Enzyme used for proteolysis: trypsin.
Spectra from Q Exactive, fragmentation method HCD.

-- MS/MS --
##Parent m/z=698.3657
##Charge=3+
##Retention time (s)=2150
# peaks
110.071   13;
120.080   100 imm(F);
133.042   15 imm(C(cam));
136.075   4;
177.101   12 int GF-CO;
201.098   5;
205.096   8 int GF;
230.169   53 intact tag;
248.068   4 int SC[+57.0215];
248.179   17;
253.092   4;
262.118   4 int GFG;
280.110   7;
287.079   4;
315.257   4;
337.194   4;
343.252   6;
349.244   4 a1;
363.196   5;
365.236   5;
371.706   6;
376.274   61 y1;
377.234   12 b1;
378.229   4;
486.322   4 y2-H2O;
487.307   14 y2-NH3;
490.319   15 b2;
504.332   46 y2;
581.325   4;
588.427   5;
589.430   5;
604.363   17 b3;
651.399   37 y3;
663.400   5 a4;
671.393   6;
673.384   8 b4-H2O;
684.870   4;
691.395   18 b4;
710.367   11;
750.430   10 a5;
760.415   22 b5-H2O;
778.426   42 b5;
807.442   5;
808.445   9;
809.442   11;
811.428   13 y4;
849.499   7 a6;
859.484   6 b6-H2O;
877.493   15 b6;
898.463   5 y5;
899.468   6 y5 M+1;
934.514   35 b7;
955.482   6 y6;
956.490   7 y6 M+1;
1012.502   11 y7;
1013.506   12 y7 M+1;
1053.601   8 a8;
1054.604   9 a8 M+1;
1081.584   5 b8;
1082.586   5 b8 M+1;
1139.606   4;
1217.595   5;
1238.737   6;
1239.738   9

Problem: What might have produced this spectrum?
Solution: [+229.1629]-FLNSSVGFGGSC[+57.0215]FQK[+229.1629] (99%)

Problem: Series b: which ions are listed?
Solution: b1, b2, b3, b4, b5, b6, b7 and b8.

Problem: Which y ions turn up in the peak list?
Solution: y1, y2, y3, y4, y5, y6 and y7.

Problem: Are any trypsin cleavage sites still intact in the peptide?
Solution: Missed sites: 0.

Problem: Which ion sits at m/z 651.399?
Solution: m/z 651.399 is assigned as y3, that is, the last 3 residues (FQK), charge 1+.